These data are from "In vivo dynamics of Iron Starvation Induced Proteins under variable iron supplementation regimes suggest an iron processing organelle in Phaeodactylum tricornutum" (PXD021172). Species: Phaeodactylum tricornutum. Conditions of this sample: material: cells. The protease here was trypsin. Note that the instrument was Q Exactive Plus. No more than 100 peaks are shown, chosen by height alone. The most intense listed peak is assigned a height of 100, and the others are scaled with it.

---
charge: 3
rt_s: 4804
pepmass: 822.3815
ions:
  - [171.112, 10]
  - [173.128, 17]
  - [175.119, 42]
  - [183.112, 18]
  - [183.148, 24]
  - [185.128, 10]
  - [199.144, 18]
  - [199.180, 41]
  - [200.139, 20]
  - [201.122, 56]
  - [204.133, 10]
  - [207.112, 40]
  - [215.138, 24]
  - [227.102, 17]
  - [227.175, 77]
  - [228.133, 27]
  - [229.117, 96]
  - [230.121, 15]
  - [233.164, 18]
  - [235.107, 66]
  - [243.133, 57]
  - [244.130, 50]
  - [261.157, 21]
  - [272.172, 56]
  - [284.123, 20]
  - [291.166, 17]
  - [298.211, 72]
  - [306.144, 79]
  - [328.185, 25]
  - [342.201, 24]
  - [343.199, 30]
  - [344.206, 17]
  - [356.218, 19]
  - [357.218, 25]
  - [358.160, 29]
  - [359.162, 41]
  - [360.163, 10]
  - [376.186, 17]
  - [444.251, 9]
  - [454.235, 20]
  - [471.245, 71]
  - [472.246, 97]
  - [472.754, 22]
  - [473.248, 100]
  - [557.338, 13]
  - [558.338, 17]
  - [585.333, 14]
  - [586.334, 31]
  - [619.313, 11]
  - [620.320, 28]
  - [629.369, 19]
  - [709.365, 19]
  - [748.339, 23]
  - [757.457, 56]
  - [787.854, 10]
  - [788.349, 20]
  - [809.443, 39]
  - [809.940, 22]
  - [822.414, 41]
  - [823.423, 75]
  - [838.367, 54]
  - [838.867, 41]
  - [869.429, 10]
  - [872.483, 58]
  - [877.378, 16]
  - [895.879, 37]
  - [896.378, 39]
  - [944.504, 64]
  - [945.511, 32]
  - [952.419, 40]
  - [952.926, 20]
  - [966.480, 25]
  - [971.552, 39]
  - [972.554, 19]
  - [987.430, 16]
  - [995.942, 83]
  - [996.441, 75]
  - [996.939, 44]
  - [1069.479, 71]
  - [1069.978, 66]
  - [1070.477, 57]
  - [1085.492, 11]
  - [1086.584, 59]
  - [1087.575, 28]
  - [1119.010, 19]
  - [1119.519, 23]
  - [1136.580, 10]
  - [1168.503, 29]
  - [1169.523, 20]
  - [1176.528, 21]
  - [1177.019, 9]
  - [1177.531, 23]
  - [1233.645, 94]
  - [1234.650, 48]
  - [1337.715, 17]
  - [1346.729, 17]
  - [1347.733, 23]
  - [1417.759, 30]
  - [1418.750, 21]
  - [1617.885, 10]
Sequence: IDVFSIDTGDIVGSFETC[Carbamidomethyl]NTPR + a sodium ion in place of a proton (+21.982 Da) (site open)
Conf.: 90%
Other candidates: none
Protein: Iron starvation induced protein (ISIP1, B7GA90) | Species: Phaeodactylum tricornutum | Observed mass: 2464.123 Da
Matched peaks:
m/z 175.12: y1 +R
m/z 272.17: y2 +P
m/z 244.13: y4^2+ +NT
m/z 748.34: y6 +TC[Carbamidomethyl]
m/z 877.38: y7 +E
m/z 1168.50: y10 +GSF
m/z 787.85: y14^2+
m/z 838.37: y15^2+ +T
m/z 895.88: y16^2+ +D
m/z 952.42: y17^2+ +I
m/z 995.94: y18^2+ +S
m/z 1069.48: y19^2+ +F
m/z 1119.01: y20^2+ +V
m/z 1176.53: y21^2+ +D
m/z 229.12: b2 +ID
m/z 328.19: b3 +V
m/z 1085.49: b10
m/z 987.43: y18-17^2+
m/z 201.12: a2
m/z 230.12: b2 isotope
m/z 838.87: y15^2+ isotope
m/z 896.38: y16^2+ isotope
m/z 952.93: y17^2+ isotope
m/z 996.44: y18^2+ isotope
m/z 996.94: y18^2+ 2nd isotope
m/z 1069.98: y19^2+ isotope
m/z 1070.48: y19^2+ 2nd isotope
m/z 1119.52: y20^2+ isotope